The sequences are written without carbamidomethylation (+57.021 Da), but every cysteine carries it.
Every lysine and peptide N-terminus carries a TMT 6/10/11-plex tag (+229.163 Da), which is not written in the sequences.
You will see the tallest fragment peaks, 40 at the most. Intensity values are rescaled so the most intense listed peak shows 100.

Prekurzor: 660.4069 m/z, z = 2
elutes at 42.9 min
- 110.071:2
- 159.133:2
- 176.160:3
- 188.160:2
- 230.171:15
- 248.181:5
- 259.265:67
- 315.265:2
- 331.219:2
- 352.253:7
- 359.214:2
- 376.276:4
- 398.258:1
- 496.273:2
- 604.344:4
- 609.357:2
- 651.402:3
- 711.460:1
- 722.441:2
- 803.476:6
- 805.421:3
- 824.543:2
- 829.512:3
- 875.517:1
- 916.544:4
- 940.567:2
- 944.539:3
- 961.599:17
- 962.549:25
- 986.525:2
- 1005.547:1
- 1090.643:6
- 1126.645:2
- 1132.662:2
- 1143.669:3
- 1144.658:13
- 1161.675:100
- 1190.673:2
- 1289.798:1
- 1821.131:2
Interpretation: unidentified
Neutral mass: 1318.799 Da

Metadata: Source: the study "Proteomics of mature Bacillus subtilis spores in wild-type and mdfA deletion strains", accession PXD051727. The biological material was derived from Bacillus subtilis PY79. Recorded for this sample: strain: PY79; material: mature spores; extract: high pH reversed-phase peptide fraction; fraction: 5. The digesting enzyme was trypsin. Mass spectrometer: Orbitrap Fusion.